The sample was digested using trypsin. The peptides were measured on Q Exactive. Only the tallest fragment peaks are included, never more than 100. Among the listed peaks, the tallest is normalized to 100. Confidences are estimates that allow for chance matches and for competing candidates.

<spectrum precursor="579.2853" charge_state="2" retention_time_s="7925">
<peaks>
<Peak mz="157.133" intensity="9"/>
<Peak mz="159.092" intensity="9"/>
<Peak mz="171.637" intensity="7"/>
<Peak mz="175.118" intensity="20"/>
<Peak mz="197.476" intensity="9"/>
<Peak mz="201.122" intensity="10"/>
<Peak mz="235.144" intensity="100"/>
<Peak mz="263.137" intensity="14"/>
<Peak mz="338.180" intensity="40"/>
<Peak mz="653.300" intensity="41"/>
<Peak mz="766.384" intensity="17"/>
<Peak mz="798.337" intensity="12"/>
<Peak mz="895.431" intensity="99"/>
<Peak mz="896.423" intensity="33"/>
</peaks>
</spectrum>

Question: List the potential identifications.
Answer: YVELWEYR, 0.99

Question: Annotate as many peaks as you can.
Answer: 235.14 [a2], 895.43 [y6], 653.30 [y4], 338.18 [y2], 175.12 [y1], 766.38 [y5], 263.14 [b2], 159.09 [imm. W]

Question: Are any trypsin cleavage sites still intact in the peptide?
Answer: No missed cleavages.

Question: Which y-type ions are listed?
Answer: y1, y2, y4, y5 and y6.